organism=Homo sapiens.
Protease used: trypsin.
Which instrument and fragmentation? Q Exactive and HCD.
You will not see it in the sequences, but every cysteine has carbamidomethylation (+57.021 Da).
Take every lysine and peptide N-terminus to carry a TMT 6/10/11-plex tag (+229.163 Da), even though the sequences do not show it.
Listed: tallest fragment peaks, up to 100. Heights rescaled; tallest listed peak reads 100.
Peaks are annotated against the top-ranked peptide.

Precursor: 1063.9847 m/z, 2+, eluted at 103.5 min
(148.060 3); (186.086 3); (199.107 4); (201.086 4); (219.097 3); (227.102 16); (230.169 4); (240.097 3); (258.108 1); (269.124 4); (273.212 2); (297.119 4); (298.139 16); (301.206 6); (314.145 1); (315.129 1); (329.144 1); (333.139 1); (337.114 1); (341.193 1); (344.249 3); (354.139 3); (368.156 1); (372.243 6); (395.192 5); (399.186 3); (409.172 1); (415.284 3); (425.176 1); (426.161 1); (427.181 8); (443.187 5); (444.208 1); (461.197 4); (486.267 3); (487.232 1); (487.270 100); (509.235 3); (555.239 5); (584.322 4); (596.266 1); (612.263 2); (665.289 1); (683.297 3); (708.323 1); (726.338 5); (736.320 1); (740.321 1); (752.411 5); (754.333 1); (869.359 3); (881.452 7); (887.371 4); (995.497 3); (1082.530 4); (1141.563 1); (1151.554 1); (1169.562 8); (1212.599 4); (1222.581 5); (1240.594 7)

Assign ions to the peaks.
y1 = 148.060 | int QG = 186.086 | int PE-CO = 199.107 | y2-H2O = 201.086 | y2 = 219.097 | int PE = 227.102 | whole tag = 230.169 | y3-H2O = 258.108 | a1 = 273.212 | int PAE = 298.139 | b1 = 301.206 | int QGGA = 314.145 | y4-H2O = 315.129 | int AEQ = 329.144 | y4 = 333.139 | a2 = 344.249 | b2 = 372.243 | int PPAE = 395.192 | int PEAE = 427.181 | y5-H2O = 443.187 | y5 = 461.197 | b3 = 487.270 | int PPAEN = 509.235 | int PEAEQ = 555.239 | b4 = 584.322 | int PPAENS = 596.266 | int PEAEQG = 612.263 | b6 = 752.411 | y9-H2O = 869.359 | b7 = 881.452 | y9 = 887.371 | b8 = 995.497 | b9 = 1082.530 | a10 = 1141.563 | b10-H2O = 1151.554 | b10 = 1169.562 | a11 = 1212.599 | b11-H2O = 1222.581 | b11 = 1240.594

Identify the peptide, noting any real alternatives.
AADPPAENSSAPEAEQGGAE, very high, 99%

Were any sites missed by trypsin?
No site was missed.

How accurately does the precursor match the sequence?
The m/z should be 1063.9874 in theory, so the error is -2.6 ppm.

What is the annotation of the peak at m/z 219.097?
m/z 219.097, ion y2, the last 2 residues (AE), charge 1+.